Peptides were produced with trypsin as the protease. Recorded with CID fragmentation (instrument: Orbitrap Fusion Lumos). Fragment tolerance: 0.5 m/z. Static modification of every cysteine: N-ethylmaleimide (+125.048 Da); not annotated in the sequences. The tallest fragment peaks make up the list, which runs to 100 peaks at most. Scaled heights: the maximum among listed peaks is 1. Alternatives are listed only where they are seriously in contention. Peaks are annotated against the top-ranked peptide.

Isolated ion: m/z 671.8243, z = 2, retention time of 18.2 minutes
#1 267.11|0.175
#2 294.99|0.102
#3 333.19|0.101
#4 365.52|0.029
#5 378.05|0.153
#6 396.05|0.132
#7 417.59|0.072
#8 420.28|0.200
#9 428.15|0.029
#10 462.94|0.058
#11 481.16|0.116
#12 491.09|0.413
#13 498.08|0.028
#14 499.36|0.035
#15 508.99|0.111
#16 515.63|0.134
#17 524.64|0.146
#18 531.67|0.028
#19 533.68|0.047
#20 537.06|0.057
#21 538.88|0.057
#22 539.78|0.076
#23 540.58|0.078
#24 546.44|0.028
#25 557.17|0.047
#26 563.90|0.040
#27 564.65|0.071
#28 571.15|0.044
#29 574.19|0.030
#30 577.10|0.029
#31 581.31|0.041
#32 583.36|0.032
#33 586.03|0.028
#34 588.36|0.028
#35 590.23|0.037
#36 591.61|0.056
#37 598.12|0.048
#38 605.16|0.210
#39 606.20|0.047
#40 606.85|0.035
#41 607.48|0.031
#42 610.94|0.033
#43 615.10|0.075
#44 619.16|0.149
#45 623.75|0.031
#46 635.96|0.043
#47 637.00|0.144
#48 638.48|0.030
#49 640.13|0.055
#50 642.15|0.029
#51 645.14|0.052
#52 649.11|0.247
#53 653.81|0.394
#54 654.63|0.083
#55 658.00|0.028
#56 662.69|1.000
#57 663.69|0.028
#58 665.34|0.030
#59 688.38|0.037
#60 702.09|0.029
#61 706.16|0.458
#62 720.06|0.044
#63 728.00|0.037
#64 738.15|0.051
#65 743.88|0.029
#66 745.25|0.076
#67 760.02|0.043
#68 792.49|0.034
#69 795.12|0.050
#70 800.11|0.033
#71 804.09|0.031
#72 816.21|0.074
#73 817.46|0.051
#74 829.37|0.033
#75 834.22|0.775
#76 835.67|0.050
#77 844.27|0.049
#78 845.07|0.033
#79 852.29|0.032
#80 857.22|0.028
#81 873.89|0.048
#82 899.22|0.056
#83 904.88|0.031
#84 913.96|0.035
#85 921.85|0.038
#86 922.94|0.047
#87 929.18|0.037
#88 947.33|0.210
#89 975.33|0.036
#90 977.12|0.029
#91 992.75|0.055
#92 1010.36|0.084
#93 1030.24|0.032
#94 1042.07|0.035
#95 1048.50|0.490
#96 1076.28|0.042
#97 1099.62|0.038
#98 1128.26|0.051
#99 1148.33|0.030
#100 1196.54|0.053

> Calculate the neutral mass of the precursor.
Result 1341.634 Da; calc: (m/z − 1.00728) × 2.

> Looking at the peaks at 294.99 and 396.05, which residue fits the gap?
It works out to 101.06, which fits threonine (T) (residue mass 101.05).

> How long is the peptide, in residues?
Number of residues: 12.

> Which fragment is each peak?
ion	m/z
y3 +GTR	333.19
y4 +S	420.28
y5 +A	491.09
y6 +N	605.16
y7 +T	706.16
y8 +Q	834.22
y9 +I	947.33
y10 +T	1048.50
y10^2	524.64
b2 +MY	294.99
b3 +T	396.05
b4 +I	508.99
b5 +Q	637.00
b6 +T	738.15
b7 +N	852.29
b9 +AS	1010.36
y10-18^2	515.63
b3-18	378.05
b5-18	619.16
a2	267.11
a4	481.16
parent-18^2	662.69

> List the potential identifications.
MYTIQTNASGTR
Match confidence: confident

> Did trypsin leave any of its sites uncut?
It has none.

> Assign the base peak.
m/z 662.69 is parent-18^2: the whole peptide after loss of water.